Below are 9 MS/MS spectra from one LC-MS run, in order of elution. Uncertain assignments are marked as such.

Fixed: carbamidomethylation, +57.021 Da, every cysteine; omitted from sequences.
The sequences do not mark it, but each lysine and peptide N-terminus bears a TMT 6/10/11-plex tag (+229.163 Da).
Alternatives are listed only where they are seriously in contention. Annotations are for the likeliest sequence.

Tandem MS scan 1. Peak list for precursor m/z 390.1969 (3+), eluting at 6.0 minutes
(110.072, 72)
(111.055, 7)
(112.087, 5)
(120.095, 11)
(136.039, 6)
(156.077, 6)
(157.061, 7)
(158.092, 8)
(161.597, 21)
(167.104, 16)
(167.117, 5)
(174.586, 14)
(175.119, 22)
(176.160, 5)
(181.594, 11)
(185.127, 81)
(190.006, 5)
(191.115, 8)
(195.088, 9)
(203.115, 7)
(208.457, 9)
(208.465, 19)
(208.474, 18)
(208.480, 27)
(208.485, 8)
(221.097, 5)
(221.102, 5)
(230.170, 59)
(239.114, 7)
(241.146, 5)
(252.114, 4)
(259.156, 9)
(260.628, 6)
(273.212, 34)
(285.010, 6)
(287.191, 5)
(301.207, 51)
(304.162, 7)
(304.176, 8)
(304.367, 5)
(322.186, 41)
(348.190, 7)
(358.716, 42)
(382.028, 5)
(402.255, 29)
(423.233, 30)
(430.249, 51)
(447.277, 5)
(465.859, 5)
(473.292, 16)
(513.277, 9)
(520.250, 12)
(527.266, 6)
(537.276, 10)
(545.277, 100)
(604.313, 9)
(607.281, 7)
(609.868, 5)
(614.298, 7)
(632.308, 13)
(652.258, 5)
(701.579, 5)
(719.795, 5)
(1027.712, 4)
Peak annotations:
112.087 immonium R-NH3
158.092 y1-NH3
161.597 y2^2
175.119 y1
203.115 y3-H2O^2
230.170 cleaved tag
260.628 y4-NH3^2
287.191 b1
304.176 y2-H2O
322.186 y2
423.233 y3
520.250 y4-NH3
527.266 b3-H2O
537.276 y4
545.277 b3
604.313 a4
607.281 y5-NH3
614.298 b4-H2O
632.308 b4
Potential peptides:
1. GEESNTFR (confidence 25%)

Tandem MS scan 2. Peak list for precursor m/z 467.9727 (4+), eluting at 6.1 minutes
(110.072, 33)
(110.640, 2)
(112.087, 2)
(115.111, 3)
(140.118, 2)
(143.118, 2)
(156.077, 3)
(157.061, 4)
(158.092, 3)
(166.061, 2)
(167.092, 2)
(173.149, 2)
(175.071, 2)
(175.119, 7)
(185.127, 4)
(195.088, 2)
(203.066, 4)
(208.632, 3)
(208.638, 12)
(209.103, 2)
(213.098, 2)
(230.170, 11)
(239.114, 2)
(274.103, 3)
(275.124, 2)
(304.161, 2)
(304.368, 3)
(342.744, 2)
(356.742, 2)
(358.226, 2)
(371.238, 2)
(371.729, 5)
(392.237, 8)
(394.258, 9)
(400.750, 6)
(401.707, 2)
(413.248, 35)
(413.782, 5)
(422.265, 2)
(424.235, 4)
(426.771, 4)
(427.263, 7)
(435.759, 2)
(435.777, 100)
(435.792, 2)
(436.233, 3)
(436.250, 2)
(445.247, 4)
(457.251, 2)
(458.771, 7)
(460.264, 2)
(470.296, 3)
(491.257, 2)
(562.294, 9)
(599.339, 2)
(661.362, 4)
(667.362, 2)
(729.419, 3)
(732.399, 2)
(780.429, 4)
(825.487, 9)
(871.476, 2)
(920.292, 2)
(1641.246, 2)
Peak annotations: no assignments
Potential peptides: none found

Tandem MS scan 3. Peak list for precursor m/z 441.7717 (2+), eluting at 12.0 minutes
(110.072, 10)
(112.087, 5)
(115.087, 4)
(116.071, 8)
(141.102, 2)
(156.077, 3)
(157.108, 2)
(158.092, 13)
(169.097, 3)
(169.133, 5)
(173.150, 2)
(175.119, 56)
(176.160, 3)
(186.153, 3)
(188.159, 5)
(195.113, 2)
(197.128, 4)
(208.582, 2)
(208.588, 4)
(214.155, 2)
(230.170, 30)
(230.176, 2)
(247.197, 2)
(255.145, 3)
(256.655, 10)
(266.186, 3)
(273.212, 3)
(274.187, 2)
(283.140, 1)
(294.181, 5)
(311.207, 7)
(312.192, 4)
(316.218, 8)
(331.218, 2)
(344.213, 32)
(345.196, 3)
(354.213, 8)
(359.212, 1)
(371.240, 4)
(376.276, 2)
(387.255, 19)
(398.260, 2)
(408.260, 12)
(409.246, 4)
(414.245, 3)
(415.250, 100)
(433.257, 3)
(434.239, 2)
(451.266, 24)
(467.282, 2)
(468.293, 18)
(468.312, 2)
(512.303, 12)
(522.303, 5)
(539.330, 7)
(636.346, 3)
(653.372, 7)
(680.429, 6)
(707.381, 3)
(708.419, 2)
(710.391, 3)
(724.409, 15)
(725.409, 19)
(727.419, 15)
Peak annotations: no assignments
Potential peptides: unidentified

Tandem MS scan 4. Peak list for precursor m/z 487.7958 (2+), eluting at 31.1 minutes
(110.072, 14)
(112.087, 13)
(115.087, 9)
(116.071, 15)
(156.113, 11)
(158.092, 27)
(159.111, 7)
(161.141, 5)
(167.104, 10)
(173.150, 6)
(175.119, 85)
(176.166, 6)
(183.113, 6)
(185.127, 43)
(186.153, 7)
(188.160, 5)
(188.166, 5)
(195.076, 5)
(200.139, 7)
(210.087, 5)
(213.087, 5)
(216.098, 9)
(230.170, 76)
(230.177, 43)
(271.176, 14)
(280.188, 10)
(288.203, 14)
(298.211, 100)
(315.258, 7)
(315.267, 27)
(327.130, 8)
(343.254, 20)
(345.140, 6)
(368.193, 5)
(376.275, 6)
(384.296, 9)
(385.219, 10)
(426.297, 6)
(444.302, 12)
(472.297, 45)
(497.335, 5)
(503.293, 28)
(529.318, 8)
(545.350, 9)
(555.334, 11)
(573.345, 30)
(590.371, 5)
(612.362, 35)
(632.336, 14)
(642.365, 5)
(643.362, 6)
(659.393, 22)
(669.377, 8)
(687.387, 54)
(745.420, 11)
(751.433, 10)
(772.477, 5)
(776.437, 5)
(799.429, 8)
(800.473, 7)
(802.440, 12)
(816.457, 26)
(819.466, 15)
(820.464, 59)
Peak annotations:
112.087 immonium R-NH3
158.092 y1-NH3
175.119 y1
216.098 internal GGT
230.170 cleaved tag
271.176 y2-NH3
288.203 y2
315.258 a1
343.254 b1
345.140 internal EGGT
444.302 a2
472.297 b2
503.293 y5
529.318 b3
632.336 y6
659.393 a5
669.377 b5-H2O
687.387 b5
772.477 a6
800.473 b6
Potential peptides:
1. LEGGTLR (confidence 35%)

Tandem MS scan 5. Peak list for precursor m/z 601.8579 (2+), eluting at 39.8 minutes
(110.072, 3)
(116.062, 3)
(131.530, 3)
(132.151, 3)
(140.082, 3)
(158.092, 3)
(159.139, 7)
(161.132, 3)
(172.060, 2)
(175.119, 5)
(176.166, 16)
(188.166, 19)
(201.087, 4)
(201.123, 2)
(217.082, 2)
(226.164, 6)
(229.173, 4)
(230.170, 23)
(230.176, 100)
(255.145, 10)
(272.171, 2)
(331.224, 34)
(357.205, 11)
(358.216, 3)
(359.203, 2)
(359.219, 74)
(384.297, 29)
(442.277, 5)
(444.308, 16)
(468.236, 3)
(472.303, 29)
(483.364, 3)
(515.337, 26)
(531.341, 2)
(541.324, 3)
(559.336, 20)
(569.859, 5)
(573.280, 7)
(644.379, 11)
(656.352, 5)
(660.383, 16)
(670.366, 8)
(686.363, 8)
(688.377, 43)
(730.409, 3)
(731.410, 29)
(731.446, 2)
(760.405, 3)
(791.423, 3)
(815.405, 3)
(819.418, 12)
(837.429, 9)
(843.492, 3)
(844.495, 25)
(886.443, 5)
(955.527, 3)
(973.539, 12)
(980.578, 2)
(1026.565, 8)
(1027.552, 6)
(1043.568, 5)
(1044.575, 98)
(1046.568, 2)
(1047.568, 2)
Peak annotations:
158.092 y1-NH3
175.119 y1
201.087 internal EA
201.123 internal LS
217.082 internal SE
230.170 cleaved tag
331.224 a1
357.205 y6-H2O^2
359.219 b1
444.308 y3
472.303 b2
515.337 y4
531.341 a3
541.324 b3-H2O
559.336 b3
644.379 y5
660.383 a4
670.366 b4-H2O
688.377 b4
731.410 y6
844.495 y7
Potential peptides:
1. ELSEARIR (confidence 35%)
2. ELSEARLR (confidence 35%)

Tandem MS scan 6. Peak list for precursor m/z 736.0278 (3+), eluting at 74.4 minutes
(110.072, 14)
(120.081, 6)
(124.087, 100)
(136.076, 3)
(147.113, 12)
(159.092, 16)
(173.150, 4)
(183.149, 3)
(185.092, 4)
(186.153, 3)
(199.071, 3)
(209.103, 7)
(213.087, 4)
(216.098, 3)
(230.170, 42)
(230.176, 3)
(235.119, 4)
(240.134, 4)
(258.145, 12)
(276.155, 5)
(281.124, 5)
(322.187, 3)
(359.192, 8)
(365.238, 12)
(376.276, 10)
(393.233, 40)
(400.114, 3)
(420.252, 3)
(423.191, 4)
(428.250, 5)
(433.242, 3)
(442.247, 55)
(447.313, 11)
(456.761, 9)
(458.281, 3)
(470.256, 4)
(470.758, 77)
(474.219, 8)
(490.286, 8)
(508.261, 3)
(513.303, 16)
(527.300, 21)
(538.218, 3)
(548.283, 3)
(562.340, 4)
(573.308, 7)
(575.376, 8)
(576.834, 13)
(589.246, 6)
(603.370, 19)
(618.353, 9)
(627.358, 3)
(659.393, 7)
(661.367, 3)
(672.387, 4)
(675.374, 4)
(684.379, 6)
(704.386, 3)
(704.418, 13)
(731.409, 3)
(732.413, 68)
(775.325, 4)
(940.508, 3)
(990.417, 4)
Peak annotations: no assignments
Potential peptides: unassigned

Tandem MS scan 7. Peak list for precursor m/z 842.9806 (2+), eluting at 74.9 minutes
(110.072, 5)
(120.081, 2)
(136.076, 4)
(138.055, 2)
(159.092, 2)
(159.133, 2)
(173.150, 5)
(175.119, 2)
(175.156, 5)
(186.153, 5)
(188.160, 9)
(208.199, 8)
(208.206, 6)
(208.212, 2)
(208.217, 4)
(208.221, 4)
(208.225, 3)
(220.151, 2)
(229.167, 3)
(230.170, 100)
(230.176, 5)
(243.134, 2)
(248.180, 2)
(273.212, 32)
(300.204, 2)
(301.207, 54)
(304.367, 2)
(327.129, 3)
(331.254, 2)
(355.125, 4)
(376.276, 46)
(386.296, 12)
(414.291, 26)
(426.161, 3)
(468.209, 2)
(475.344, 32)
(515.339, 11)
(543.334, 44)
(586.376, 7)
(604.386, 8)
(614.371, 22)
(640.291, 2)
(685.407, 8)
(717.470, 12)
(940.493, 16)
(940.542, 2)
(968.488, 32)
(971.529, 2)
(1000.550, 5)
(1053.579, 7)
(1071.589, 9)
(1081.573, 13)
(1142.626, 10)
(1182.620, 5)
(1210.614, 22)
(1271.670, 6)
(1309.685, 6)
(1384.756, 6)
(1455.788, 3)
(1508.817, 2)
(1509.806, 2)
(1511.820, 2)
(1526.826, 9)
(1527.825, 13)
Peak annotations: no assignments
Potential peptides: not identified

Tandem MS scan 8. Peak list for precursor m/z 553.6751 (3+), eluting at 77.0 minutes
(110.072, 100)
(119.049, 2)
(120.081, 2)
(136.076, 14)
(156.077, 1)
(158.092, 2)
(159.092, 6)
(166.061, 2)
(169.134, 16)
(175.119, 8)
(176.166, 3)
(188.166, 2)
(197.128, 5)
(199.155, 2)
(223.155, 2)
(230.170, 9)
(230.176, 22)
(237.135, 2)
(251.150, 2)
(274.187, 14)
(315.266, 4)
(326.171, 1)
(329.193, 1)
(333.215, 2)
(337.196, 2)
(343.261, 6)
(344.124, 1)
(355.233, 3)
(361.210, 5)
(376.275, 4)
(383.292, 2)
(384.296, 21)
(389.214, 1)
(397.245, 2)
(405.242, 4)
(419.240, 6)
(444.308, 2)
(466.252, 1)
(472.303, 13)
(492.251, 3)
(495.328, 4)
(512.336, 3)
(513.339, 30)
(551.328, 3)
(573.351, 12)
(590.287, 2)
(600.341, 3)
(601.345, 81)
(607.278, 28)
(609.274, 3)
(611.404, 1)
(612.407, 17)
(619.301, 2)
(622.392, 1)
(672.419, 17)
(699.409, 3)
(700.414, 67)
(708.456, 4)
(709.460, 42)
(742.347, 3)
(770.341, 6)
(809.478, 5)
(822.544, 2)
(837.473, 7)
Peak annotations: no assignments
Potential peptides: unknown

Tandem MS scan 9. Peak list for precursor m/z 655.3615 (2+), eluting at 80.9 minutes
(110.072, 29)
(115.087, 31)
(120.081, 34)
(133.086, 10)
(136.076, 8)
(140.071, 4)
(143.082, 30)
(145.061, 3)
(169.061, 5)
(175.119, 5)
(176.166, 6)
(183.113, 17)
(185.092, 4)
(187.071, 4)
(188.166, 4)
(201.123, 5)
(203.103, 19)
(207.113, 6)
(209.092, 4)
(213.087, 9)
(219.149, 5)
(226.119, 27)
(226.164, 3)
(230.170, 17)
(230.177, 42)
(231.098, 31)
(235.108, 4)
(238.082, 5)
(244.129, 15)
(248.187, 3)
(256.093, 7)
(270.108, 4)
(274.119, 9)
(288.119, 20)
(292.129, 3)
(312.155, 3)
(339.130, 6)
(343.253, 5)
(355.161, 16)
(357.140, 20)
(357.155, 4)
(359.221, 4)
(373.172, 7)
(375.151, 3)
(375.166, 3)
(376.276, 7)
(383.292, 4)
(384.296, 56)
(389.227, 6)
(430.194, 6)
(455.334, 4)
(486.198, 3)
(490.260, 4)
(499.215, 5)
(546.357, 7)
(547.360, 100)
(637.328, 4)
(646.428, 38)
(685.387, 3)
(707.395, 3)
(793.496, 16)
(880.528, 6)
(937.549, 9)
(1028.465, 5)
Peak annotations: no assignments
Potential peptides: no confident match

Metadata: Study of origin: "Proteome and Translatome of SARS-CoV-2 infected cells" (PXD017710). The sample analysed here came from Homo sapiens. The sample: run type: fraction series; material: cells; fraction: 3. Protease: trypsin. Instrument and fragmentation method: Q Exactive HF, HCD.